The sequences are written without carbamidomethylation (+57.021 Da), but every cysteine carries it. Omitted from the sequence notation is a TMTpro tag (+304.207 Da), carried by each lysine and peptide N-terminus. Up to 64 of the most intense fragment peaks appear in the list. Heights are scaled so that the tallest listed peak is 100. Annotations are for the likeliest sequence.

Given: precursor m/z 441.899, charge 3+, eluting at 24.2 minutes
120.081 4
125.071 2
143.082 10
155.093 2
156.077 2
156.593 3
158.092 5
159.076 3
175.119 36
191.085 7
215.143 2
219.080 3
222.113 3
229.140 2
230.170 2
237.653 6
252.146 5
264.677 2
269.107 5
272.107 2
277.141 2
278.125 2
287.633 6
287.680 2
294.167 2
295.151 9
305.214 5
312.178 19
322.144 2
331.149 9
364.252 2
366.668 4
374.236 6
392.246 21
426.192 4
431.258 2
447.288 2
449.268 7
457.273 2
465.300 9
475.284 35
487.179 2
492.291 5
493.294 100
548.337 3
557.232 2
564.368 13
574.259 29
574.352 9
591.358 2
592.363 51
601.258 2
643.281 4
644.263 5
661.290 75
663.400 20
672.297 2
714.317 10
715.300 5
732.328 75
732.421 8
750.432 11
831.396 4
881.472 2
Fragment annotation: 156.59 = y2^2+, 158.09 = y1-17, 159.08 = internal AS, 175.12 = y1, 191.09 = internal SM-28, 219.08 = internal SM, 222.11 = y3^2+, 269.11 = internal MH, 287.63 = y4^2+, 294.17 = y2-18, 295.15 = y2-17, 305.21 = whole tag, 312.18 = y2, 322.14 = y5-18^2+, 331.15 = y5^2+, 364.25 = a1, 366.67 = y6^2+, 392.25 = b1, 426.19 = y3-17, 465.30 = a2, 475.28 = b2-18, 487.18 = internal SMMH, 493.29 = b2, 557.23 = y4-17, 564.37 = a3, 574.26 = y4, 574.35 = b3-18, 592.36 = b3, 643.28 = y5-18, 644.26 = y5-17, 661.29 = y5, 663.40 = b4, 714.32 = y6-18, 715.30 = y6-17, 732.33 = y6, 732.42 = b5-18, 750.43 = b5, 831.40 = y7, 881.47 = b6
Putative IDs:
1) STVASMMHR 0.99
Modifications: only the fixed ones
Theoretical neutral mass: 1322.6760 Da
Intensity explained: 89%
Bonds covered: 8 of 8
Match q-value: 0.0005
Neutral mass: 1322.675 Da
Order taken from the database: none

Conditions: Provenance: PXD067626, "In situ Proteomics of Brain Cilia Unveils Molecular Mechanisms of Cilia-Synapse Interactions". This one is from Mus musculus. Experimental condition: extract: streptavidin-enriched biotinylated proteins; fraction: fraction 9. The digesting enzyme was trypsin. Peptides were fragmented with HCD.